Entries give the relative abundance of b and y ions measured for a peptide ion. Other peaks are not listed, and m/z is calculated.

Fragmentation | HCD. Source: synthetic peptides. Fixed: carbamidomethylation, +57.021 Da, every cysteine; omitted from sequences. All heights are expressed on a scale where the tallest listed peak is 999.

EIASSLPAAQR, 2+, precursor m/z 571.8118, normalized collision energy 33
175.119	58	y1
243.134	157	b2
271.656	79	y5^2
303.178	19	y2
314.171	36	b3
328.198	6	y6^2
374.215	27	y3
401.203	8	b4
445.252	36	y4
488.235	14	b5
542.305	999	y5
655.389	145	y6
742.421	226	y7
829.453	310	y8
900.490	550	y9

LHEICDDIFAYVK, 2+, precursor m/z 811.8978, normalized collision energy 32
147.113	155	y1
246.181	161	y2
251.150	999	b2
380.193	714	b3
409.245	163	y3
442.184	27	b7^2
480.282	155	y4
493.277	80	b4
498.726	26	b8^2
565.763	3	y9^2
572.261	37	b9^2
607.779	19	b10^2
627.350	136	y5
653.308	22	b5
740.434	70	y6
755.356	255	y12^2
768.334	24	b6
855.461	50	y7
883.361	150	b7
970.488	45	y8
996.445	148	b8
1130.519	160	y9
1143.514	58	b9
1214.551	122	b10
1243.603	169	y10
1372.645	239	y11
1377.614	33	b11
1476.683	7	b12
1509.704	4	y12

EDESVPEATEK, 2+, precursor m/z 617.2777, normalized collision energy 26
147.113	16	y1
245.077	75	b2
276.155	10	y2
337.671	39	y6^2
374.119	40	b3
377.203	21	y3
387.206	6	y7^2
448.240	38	y4
461.151	29	b4
560.220	30	b5
577.283	21	y5
674.336	999	y6
773.404	74	y7
860.436	110	y8
989.479	60	y9
1104.505	8	y10

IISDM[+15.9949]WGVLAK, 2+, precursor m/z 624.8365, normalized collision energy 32
147.113	253	y1
218.150	165	y2
227.175	376	b2
244.166	62	y5^2
314.207	24	b3
331.234	154	y3
410.723	63	y7^2
430.302	28	y4
487.324	143	y5
511.752	22	y9^2
568.294	24	y10^2
673.403	135	y6
820.439	152	y7
918.439	31	b8
935.466	94	y8
1022.498	999	y9
1135.582	83	y10

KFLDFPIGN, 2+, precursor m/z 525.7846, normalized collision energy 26
133.061	170	y1
190.082	254	y2
276.171	31	b2
303.166	34	y3
326.179	24	b5^2
374.705	304	b6^2
389.255	79	b3
400.219	205	y4
459.758	38	b8^2
504.282	121	b4
547.287	92	y5
651.350	999	b5
748.403	135	b6
861.487	572	b7
918.508	224	b8

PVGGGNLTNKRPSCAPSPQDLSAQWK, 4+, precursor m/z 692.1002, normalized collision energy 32
147.113	200	y1
197.128	336	b2
254.150	106	b3
311.171	29	b4
333.192	284	y2
368.193	30	b5
461.251	105	y3
482.236	117	b6
488.248	44	y8^2
503.925	86	b15^3
532.288	139	y4
536.275	104	b16^3
536.775	724	y9^2
547.807	30	b11^2
565.286	162	b17^3
580.291	38	y10^2
595.320	103	b7
619.320	446	y5
628.817	73	y11^2
640.323	55	b19^3
664.336	123	y12^2
678.666	44	b20^3
696.367	43	b8
716.360	53	b21^3
719.865	54	b14^2
724.360	79	y19^3
732.404	216	y6
745.371	45	b22^3
755.383	394	b15^2
803.910	52	b16^2
810.410	42	b9
847.426	999	b17^2
847.431	999	y7
857.091	102	y24^3
975.489	174	y8
1017.495	115	b20^2
1072.542	341	y9
1159.574	50	y10
1256.622	58	y23^2
1256.627	58	y11

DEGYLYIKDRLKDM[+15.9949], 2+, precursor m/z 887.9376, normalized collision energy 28
166.053	80	y1
245.077	115	b2
281.080	99	y2
302.098	341	b3
409.175	107	y3
465.162	316	b4
578.246	216	b5
599.318	233	y9^2
655.860	382	y10^2
678.360	210	y5
737.392	156	y11^2
741.309	177	b6
747.901	618	b12^2
765.903	460	y12^2
793.387	241	y6
805.415	999	b13^2
830.424	522	y13^2
854.393	120	b7
921.482	402	y7
1034.566	334	y8
1097.515	175	b9
1197.630	495	y9
1253.616	47	b10
1310.714	188	y10
1366.700	82	b11
1494.795	49	b12

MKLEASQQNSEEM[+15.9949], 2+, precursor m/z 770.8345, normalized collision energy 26
166.053	999	y1
260.143	224	b2
295.096	619	y2
373.227	120	b3
424.138	96	y3
502.269	279	b4
511.170	225	y4
515.753	15	b9^2
559.269	44	b10^2
573.307	362	b5
623.790	57	b11^2
625.213	208	y5
660.339	188	b6
688.312	137	b12^2
788.397	258	b7
881.331	111	y7
916.456	297	b8
968.363	174	y8
1030.499	286	b9
1039.400	142	y9
1117.531	192	b10
1168.442	43	y10
1246.573	506	b11
1281.526	83	y11
1375.616	449	b12